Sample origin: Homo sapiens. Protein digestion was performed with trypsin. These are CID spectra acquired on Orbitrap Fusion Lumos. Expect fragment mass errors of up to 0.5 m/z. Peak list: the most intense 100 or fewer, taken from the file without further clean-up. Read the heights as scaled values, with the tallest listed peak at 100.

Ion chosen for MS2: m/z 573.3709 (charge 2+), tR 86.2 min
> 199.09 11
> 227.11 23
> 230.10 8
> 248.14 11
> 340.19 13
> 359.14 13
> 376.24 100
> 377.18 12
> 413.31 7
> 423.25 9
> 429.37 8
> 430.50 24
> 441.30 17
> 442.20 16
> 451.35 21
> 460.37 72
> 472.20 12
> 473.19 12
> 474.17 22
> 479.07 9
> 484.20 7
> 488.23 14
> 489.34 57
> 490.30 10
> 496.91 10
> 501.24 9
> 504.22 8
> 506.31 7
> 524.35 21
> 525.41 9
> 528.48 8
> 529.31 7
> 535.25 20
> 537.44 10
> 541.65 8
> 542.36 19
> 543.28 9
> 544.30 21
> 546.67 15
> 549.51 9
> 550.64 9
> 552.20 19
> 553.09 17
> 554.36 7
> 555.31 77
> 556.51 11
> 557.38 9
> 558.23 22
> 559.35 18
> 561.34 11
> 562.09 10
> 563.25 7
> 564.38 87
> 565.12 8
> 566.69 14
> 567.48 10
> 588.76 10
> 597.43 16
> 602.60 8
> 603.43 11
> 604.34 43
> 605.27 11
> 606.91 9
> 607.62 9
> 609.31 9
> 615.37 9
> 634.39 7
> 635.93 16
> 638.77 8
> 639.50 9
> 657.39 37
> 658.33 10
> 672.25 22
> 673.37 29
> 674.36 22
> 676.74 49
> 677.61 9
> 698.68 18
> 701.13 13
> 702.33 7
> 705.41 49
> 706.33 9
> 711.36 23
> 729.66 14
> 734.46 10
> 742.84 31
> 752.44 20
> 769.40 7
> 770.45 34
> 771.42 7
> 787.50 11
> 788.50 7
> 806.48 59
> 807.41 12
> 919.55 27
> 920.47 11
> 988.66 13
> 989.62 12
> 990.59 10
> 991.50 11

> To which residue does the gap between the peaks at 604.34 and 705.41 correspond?
With a residue mass of 101.05, threonine (T) matches the gap of 101.07.

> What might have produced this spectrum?
1. LLLTTDLK[TMT6plex] (confidence 99%)

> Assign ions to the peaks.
{"199.09": "a2", "227.11": "b2", "340.19": "b3", "376.24": "y1", "377.18": "y1 M+1", "413.31": "a4", "423.25": "b4-H2O", "441.30": "b4", "460.37": "y6++", "489.34": "y2", "490.30": "y2 M+1", "524.35": "b5-H2O", "525.41": "b5-H2O M+1", "542.36": "b5", "543.28": "b5 M+1", "564.38": "parent-H2O++", "604.34": "y3", "605.27": "y3 M+1", "657.39": "b6", "658.33": "b6 M+1", "705.41": "y4", "706.33": "y4 M+1", "752.44": "b7-H2O", "770.45": "b7", "771.42": "b7 M+1", "806.48": "y5", "807.41": "y5 M+1", "919.55": "y6", "920.47": "y6 M+1"}

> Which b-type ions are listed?
b2, b3, b4, b5, b6 and b7.

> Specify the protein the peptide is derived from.
Nesprin-2 (SYNE2, Q8WXH0), residues 5768 to 5775.